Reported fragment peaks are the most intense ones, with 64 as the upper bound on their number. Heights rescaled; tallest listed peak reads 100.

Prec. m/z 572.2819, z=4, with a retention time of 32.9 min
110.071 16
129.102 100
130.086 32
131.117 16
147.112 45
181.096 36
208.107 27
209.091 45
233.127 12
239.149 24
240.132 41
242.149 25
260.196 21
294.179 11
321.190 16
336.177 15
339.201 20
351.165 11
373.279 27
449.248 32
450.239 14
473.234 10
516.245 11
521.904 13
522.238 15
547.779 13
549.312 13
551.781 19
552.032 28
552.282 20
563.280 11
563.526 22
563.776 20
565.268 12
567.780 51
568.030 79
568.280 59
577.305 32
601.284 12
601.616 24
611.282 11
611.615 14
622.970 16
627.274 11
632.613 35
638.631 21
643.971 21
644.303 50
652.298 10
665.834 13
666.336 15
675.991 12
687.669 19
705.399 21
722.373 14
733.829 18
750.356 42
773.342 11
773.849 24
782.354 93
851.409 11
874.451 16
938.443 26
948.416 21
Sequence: QPLQQKPYNNHSEM(ox)SDLLK (99%)
Theoretical neutral mass: 2285.1110 Da | Taxon: Homo sapiens | Measured neutral mass: 2285.098 Da | Stretches of unproven order: Q1-P2, Q4-K6, N9-H11, M14-D16
Peaks accounted for: 147.112 y1; 260.196 y2; 373.279 y3; 722.373 y6; 851.409 y7; 938.443 y8; 652.298 y11++; 733.829 y12++; 782.354 y13++; 521.904 y13+++; 687.669 y17+++; 339.201 b3; 129.102 y1-H2O; 130.086 y1-NH3; 874.451 y8-CH4SO; 750.356 y13-CH4SO++; 773.849 y13-NH3++; 208.107 b2-H2O; 209.091 b2-NH3; 321.190 b3-H2O; 449.248 b4-H2O; 577.305 b5-H2O; 705.399 b6-H2O; 665.834 b11-H2O++; 948.416 b16-H2O++; 567.780 p-H2O++++; 568.030 p-NH3++++; 242.149 internal-LQ; 110.071 immonium H; 522.238 y13+++ isotope; 568.280 p-NH3++++ isotope; 666.336 b11-H2O++ isotope

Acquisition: The sample originates from Homo sapiens. Proteolysis: trypsin. The technique used to fragment the peptides was HCD.